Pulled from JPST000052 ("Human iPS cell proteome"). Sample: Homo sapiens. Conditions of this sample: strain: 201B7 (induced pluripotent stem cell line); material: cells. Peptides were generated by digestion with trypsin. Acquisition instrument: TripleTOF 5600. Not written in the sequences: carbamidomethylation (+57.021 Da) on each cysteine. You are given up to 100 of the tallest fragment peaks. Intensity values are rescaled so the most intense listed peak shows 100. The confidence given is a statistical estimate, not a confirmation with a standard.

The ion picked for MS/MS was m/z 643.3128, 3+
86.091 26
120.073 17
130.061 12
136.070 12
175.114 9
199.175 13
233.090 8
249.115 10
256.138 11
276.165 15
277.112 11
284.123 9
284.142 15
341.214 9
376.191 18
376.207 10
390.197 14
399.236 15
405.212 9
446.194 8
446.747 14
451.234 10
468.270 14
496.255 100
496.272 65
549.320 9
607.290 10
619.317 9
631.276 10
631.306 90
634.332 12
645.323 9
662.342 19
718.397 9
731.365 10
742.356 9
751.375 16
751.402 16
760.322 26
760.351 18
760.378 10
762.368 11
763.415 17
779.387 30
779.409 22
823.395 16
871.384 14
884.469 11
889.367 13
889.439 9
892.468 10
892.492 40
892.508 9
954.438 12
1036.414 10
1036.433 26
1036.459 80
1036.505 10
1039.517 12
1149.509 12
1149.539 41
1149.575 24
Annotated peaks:
276.165: y2+ +TR
405.212: y3+ +E
631.306: y5+ +PE
760.351: y6+ +E
1036.459: y8+ +FE
1149.539: y9+ +L
496.255: b5+
779.387: b7+ +PW
390.197: b7++
892.468: b8+ +L
446.747: b8++
762.368: b13++
871.384: y7-H2O+
468.270: a5+
751.402: a7+
Shortlist: {"RGAPNPWLFEEPEETR": 0.90}
PTMs: none
Chemical formula: C86H126N24O27
Mass error: -3.0 ppm
Intensity explained: 41%
Cleavages seen: 7 of 15
Source protein: Syntaxin-8 (STX8, Q9UNK0)
Neutral mass: 1926.917 Da